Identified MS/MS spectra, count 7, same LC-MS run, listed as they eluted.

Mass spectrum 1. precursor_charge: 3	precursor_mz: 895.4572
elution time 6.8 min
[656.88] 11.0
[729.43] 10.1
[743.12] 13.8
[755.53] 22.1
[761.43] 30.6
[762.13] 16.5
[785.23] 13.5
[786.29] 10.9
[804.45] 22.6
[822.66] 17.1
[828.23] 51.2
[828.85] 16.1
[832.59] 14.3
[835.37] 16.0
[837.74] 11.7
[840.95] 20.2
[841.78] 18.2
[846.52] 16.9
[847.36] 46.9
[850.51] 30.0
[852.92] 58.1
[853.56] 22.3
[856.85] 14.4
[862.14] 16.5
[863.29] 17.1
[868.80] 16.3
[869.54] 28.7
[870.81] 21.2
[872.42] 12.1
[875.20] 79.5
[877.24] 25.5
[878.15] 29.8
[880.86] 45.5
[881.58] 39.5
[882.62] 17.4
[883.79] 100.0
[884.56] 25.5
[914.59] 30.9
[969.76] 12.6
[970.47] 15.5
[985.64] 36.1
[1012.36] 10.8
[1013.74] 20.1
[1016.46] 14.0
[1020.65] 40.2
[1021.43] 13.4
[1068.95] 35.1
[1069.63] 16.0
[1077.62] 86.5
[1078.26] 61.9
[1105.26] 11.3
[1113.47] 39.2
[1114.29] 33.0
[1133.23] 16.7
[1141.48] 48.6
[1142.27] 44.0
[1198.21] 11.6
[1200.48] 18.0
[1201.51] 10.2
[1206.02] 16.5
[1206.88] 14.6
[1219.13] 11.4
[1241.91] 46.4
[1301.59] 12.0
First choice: TTAEKNTNRPAQATSQAGQNRPNTK (confidence 0.99)
Theoretical neutral mass: 2683.3386 Da
Intensity explained: 30%
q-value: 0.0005
Precursor neutral mass: 2683.350 Da
Peak labels: y6 at 729.43; y9 at 985.64; y11 at 1200.48; y12 at 1301.59; y19(2+) at 1020.65; y20(2+) at 1077.62; y21(2+) at 1141.48; y21(3+) at 761.43; y22(2+) at 1206.02; y23(2+) at 1241.91; y23(3+) at 828.23; b9 at 1016.46; b12(2+) at 656.88; b14(2+) at 743.12; b16(2+) at 850.51; b23(2+) at 1219.13; y8 or b18(2+) at 914.59; y11 iso1 at 1201.51

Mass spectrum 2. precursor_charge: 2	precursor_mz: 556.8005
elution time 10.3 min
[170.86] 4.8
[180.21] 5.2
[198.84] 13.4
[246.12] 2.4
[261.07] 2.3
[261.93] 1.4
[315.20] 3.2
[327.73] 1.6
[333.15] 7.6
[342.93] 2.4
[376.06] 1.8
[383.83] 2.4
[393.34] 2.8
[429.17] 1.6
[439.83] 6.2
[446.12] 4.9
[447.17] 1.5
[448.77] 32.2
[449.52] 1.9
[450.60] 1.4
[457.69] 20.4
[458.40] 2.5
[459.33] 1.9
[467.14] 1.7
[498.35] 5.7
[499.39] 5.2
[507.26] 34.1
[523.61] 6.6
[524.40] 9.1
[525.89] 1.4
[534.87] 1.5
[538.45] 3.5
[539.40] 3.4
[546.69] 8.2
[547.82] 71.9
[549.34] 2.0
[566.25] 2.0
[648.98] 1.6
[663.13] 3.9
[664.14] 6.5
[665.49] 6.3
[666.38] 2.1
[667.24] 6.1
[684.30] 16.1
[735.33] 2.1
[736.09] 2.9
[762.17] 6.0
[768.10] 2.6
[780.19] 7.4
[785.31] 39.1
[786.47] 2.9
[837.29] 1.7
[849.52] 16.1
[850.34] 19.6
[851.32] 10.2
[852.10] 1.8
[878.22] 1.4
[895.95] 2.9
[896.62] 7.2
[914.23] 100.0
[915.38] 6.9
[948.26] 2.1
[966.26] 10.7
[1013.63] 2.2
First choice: VVETHTIGEK (confidence 0.99)
Theoretical neutral mass: 1111.5873 Da
Intensity explained: 68%
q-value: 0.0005
Precursor neutral mass: 1111.586 Da
Peak labels: y3 at 333.15; y4 at 446.12; y6 at 684.30; y7 at 785.31; y8 at 914.23; y8(2+) at 457.69; y9(2+) at 507.26; b2 at 198.84; b5 at 566.25; b7 at 780.19; b8 at 837.29; b9 at 966.26; y8-18(2+) at 448.77; b7-18 at 762.17; b9-18 at 948.26; a2 at 170.86; precursor-18(2+) at 547.82; y4 iso1 at 447.17; y7 iso1 at 786.47; y8 iso1 at 915.38

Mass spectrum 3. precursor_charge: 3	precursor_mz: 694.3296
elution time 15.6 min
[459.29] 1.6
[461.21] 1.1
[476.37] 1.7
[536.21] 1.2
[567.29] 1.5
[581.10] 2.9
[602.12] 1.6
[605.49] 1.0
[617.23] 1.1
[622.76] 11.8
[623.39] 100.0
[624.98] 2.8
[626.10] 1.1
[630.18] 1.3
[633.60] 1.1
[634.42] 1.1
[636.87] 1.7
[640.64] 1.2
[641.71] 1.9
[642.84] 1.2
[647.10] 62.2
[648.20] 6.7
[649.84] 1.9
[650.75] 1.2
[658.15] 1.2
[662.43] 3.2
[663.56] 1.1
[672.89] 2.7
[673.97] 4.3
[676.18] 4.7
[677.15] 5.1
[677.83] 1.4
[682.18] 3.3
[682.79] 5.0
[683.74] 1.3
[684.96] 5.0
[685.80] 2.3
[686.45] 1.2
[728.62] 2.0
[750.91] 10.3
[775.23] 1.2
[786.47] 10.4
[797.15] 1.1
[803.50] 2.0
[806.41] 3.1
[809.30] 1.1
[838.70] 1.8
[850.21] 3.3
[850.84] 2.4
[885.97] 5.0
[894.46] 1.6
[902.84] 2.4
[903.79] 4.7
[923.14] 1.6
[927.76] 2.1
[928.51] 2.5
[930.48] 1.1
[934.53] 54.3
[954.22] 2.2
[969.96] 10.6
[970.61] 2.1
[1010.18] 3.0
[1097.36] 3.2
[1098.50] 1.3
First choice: AAAPAQAFSSNM[Oxidation]GEAETRQK (confidence 0.99)
Theoretical neutral mass: 2079.9644 Da
Intensity explained: 65%
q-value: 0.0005
Precursor neutral mass: 2079.967 Da
Peak labels: y13(2+) at 750.91; y14(2+) at 786.47; y16(2+) at 885.97; y17(2+) at 934.53; y17(3+) at 623.39; y18(2+) at 969.96; y18(3+) at 647.10

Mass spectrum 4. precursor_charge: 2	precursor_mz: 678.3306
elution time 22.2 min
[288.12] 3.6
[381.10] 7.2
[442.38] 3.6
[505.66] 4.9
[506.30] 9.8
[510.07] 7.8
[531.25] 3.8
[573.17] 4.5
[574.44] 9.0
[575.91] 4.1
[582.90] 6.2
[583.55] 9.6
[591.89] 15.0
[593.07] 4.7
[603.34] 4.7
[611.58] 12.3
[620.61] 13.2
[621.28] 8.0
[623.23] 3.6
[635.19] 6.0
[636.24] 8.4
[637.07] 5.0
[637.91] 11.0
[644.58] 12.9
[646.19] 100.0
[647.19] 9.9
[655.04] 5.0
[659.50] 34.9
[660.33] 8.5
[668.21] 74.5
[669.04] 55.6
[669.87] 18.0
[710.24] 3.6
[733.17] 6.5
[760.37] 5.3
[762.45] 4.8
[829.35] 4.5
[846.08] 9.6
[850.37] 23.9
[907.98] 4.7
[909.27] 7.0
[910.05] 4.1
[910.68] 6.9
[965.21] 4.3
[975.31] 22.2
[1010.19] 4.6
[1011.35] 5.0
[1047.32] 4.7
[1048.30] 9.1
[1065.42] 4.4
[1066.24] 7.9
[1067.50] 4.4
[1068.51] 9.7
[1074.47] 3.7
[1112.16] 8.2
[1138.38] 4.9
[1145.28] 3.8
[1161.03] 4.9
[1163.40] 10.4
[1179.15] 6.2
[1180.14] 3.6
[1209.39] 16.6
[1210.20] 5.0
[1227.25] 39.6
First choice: KDM[Oxidation]DNLIEYAK (confidence 0.99)
Theoretical neutral mass: 1354.6439 Da
Intensity explained: 23%
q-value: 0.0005
Precursor neutral mass: 1354.647 Da
Peak labels: y3 at 381.10; y4 at 510.07; y5 at 623.23; y7 at 850.37; y9 at 1112.16; y10 at 1227.25; b4 at 506.30; b6 at 733.17; b7 at 846.08; b8 at 975.31; b9 at 1138.38; b10 at 1209.39; b7-17 at 829.35; b10 iso1 at 1210.20

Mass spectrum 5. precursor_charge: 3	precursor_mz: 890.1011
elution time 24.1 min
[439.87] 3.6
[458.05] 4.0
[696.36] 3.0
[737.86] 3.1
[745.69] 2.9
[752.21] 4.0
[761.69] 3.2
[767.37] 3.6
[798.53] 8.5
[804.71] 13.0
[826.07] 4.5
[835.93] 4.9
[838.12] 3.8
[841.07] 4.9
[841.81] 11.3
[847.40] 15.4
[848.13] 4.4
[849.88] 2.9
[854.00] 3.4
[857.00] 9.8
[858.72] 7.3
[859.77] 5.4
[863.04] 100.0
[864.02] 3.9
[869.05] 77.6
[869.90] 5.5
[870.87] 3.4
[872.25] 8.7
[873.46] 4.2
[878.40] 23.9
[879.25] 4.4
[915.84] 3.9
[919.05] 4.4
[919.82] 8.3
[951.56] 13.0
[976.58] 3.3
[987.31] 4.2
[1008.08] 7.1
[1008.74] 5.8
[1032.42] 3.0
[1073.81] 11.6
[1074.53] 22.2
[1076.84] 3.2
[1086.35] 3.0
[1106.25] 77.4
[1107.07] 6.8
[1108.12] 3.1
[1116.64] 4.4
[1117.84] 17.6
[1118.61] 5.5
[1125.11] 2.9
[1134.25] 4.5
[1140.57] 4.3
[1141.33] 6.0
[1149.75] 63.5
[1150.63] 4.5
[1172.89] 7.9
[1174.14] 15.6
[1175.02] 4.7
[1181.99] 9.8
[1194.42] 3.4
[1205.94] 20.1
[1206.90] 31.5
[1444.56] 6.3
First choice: EKLSPVLAM[Oxidation]M[Oxidation]KSDSTEHGFQLC[Carbamidomethyl]K (confidence 0.99)
Theoretical neutral mass: 2667.2706 Da
Intensity explained: 37%
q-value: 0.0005
Precursor neutral mass: 2667.281 Da
Peak labels: y10 at 1206.90; y15(2+) at 915.84; y16(2+) at 951.56; y17(2+) at 1008.08; y19(2+) at 1106.25; y20(2+) at 1149.75; y21(2+) at 1205.94; y21(3+) at 804.71; y22(3+) at 847.40; b7 at 767.37; b15(2+) at 826.07; b20(2+) at 1125.11; b21(2+) at 1181.99; y21-18(3+) at 798.53

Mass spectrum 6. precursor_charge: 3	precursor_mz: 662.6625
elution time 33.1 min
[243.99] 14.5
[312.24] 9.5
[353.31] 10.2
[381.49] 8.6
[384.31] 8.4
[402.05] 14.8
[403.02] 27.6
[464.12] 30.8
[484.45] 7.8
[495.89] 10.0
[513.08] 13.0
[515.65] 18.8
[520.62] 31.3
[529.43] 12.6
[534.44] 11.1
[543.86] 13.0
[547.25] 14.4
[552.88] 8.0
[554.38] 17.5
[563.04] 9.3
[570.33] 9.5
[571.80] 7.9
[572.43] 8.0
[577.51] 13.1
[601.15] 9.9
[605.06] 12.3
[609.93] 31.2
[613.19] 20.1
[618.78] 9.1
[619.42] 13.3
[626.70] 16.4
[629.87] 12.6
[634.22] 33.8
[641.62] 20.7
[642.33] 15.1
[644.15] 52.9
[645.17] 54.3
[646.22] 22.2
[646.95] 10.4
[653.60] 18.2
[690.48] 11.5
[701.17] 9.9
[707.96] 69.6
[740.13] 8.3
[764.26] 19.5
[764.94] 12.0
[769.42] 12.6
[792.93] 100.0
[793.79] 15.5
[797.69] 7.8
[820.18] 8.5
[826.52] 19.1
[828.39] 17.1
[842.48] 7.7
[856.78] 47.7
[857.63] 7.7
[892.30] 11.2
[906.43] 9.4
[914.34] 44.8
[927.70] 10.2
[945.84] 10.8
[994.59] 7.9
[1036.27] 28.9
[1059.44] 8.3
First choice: TGDGAGIM[Oxidation]VQIPHHFFSR (confidence 0.99)
Theoretical neutral mass: 1984.9578 Da
Intensity explained: 35%
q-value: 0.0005
Precursor neutral mass: 1984.966 Da
Peak labels: y10(2+) at 634.22; y11(2+) at 707.96; y12(2+) at 764.26; y13(2+) at 792.93; y14(2+) at 828.39; y14(3+) at 552.88; y15(2+) at 856.78; y15(3+) at 571.80; y16(2+) at 914.34; y16(3+) at 609.93; b5 at 402.05; b7 at 572.43; b11 at 1059.44; b17(2+) at 906.43

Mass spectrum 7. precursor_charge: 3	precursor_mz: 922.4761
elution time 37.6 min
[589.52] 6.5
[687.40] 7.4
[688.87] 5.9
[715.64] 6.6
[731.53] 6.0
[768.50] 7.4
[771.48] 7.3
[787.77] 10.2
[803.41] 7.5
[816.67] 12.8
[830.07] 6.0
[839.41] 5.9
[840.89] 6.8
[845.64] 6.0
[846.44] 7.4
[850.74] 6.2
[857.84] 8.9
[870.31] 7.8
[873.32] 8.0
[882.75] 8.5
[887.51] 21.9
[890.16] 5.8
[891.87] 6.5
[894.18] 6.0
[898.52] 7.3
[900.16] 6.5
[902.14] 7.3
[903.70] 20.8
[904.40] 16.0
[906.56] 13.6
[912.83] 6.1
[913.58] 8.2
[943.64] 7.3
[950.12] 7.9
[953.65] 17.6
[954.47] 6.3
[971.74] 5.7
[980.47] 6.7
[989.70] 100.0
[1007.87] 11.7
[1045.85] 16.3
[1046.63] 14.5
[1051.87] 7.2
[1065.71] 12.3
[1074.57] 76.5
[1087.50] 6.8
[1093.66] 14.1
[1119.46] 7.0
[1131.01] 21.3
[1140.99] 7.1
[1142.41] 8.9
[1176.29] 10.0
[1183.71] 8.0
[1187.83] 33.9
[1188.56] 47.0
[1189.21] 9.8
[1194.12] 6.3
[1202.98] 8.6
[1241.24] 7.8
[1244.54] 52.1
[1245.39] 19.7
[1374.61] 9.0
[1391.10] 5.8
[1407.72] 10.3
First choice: NYINIGIATDTDNGLYVPNVKGANTK (confidence 0.90)
Theoretical neutral mass: 2764.4032 Da
Intensity explained: 42%
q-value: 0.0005
Precursor neutral mass: 2764.406 Da
Peak labels: y17(2+) at 903.70; y19(2+) at 989.70; y20(2+) at 1045.85; y22(2+) at 1131.01; y23(2+) at 1188.56; y24(2+) at 1244.54; b23(2+) at 1202.98; b7-17 at 771.48; b20-18(2+) or y21-18(2+) at 1065.71; y21(2+) or b20(2+) at 1074.57

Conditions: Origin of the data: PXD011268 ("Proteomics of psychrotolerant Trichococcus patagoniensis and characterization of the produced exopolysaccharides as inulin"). The biological material was derived from Trichococcus patagoniensis. Proteolysis: trypsin. The spectra come from LTQ Orbitrap, and fragmentation was by CID. Fragments were measured at unit resolution, so match them within 0.5 m/z.